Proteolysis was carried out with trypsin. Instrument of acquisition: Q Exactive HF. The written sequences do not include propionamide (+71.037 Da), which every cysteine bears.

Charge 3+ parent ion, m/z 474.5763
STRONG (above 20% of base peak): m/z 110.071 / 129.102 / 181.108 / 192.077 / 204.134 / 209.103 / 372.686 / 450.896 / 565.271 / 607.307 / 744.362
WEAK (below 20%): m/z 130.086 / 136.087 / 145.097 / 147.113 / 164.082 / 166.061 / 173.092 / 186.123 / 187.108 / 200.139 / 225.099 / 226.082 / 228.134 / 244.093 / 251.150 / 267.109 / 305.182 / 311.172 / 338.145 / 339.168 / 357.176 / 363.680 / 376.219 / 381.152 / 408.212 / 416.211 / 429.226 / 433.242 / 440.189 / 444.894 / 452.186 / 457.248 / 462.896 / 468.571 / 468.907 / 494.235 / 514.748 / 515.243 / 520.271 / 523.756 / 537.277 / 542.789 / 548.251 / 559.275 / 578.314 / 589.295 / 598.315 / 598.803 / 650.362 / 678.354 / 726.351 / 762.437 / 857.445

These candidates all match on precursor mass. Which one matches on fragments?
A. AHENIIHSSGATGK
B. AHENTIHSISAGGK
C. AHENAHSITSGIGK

(A)
Matched b and y ions stand at 20 for A, 7 for B and 8 for C.

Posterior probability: 99%
Peak annotations: imm H at 110.071, y1-H2O at 129.102, y1-NH3 at 130.086, internal-AT-CO at 145.097, y1 at 147.113, internal-AT at 173.092, a2 at 181.108, y2-H2O at 186.123, y2-NH3 at 187.108, internal-NI-CO at 200.139, y2 at 204.134, b2 at 209.103, internal-HS at 225.099, internal-EN-H2O at 226.082, internal-NI at 228.134, internal-EN at 244.093, internal-IH at 251.150, internal-HE at 267.109, y3 at 305.182, b3 at 338.145, internal-ENI-H2O at 339.168, internal-ENI at 357.176, y8-H2O(2+) at 363.680, y8(2+) at 372.686, y4 at 376.219, internal-HEN at 381.152, b7(2+) at 408.212, y5-NH3 at 416.211, y9(2+) at 429.226, y5 at 433.242, y13(3+) at 450.896, b4 at 452.186, precursor-H2O(3+) at 468.571, precursor-H2O(3+) M+1 at 468.907, internal-HENI at 494.235, b10-H2O(2+) at 514.748, b10-NH3(2+) at 515.243, y6 at 520.271, b10(2+) at 523.756, a5 at 537.277, y11(2+) at 542.789, b5-NH3 at 548.251, b11(2+) at 559.275, b5 at 565.271, y7-H2O at 589.295, y12-NH3(2+) at 598.803, y7 at 607.307, a6 at 650.362, b6 at 678.354, y8-H2O at 726.351, y8 at 744.362, y9 at 857.445